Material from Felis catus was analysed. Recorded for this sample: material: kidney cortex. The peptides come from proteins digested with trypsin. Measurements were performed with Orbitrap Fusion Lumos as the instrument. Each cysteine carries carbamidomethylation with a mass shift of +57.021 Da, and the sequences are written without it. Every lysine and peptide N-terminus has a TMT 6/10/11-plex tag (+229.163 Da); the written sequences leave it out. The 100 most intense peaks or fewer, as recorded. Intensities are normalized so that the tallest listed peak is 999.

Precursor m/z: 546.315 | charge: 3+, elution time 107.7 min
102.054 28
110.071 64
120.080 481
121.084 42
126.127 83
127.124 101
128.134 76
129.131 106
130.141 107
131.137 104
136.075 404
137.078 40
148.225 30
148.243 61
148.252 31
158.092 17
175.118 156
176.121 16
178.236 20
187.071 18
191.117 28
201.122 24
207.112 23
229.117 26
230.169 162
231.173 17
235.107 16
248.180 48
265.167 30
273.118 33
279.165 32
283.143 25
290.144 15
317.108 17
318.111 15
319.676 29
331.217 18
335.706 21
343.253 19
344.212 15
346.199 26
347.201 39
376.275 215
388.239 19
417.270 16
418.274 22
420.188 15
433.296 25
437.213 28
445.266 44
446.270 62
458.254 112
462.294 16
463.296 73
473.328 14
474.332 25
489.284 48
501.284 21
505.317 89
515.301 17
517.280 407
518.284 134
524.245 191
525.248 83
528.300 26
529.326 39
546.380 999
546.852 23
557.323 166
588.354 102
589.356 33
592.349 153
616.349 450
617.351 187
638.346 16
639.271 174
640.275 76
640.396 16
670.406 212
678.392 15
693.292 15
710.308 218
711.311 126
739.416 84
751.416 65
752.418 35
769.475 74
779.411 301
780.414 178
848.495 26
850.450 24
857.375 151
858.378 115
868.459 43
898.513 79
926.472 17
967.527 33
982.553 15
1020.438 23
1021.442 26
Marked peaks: 376.28 is y1+ +K; 505.32 is y2+ +E; 592.35 is y3+ +S; 739.42 is y4+ +F; 868.46 is y5+ +E; 967.53 is y6+ +V; 344.21 is b1+ +N; 458.25 is b2+ +N; 557.32 is b3+ +V; 670.41 is b4+ +I; 769.48 is b5+ +V; 898.51 is b6+ +E; 850.45 is y5-H2O+; 529.33 is a3+; 102.05 is imm E; 120.08 is imm F; 230.17 is cleaved tag; 126.13 is reporter; 127.12 is reporter; 128.13 is reporter; 129.13 is reporter; 130.14 is reporter; 131.14 is reporter; 121.08 is imm F M+1; 231.17 is cleaved tag M+1
ID: NNVIVEFSEK, 0.99
Formula: C68[13C]8H123N15[15N]2O22 | Calculated mass: 1635.9238 Da | Backbone bonds with an ion: 9 of 9 | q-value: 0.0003 | Protein: SGT1 homolog, MIS12 kinetochore complex assembly cochaperone (SUGT1, A0ABI7YR46) | Protein's organism: Felis catus | Measured neutral mass: 1635.923 Da | Order not shown by the fragments: none